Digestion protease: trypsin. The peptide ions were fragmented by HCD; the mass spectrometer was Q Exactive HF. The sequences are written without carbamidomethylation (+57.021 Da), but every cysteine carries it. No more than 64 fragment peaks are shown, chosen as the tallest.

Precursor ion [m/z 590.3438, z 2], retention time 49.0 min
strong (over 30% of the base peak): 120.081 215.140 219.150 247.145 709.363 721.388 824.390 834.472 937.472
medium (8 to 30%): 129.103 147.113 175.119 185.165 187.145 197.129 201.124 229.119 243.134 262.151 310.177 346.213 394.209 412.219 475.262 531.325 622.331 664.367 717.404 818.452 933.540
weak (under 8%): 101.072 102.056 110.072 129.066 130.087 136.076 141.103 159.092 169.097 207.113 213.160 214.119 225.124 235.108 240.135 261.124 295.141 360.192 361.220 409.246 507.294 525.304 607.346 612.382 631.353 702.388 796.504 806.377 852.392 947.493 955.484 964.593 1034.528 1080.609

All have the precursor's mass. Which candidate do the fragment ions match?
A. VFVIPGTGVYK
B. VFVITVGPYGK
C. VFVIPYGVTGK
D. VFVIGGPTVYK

Answer: D

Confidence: very strong
Fragment matches:
247.15	b(2)
219.15	a(2)
120.08	imm(F)
721.39	y(7)
834.47	y(8)
933.54	y(9)
346.21	b(3)
310.18	y(2)
185.17	int VI-28
129.10	y(1)-18
664.37	y(6)
147.11	y(1)
201.12	int TV
136.08	imm(Y)
607.35	y(5)
213.16	int VI
409.25	y(3)
130.09	y(1)-17
1080.61	y(10)
Further peaks fit a co-eluting peptide: EILDSFNVSR (2+), giving y(1) 175.12, b(2) 243.13, y(2) 262.15, y(3) 361.22, y(4) 475.26, y(5) 622.33, y(6) 709.36, y(7) 824.39, y(8) 937.47